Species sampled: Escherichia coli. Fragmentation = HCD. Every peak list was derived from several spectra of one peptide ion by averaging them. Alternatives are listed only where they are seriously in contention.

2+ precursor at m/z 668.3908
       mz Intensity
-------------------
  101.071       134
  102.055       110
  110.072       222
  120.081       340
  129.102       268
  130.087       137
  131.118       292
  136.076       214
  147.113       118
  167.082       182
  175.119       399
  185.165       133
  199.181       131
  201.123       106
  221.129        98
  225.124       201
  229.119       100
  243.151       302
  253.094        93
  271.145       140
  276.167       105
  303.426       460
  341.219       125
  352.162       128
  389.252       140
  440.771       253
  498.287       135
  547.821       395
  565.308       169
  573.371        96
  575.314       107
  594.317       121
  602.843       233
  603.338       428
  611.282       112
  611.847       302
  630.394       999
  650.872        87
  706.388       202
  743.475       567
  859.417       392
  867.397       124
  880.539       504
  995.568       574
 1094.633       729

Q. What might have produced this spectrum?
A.
1. IQVDHLGALLTR - 0.99

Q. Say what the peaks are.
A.
101.07 immonium Q
110.07 immonium H
175.12 y1
225.12 b2-NH3
253.09 internal DH
276.17 y2
341.22 b3
352.16 internal VDH
389.25 y3
440.77 y8++
498.29 y9++
547.82 y10++
573.37 y5
602.84 y11-H2O++
603.34 y11-NH3++
611.85 y11++
630.39 y6
706.39 b6
743.48 y7
880.54 y8
995.57 y9
1094.63 y10

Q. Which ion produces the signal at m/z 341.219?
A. The peak at m/z 341.219 belongs to b3, i.e. the first 3 residues (IQV), charge 1+.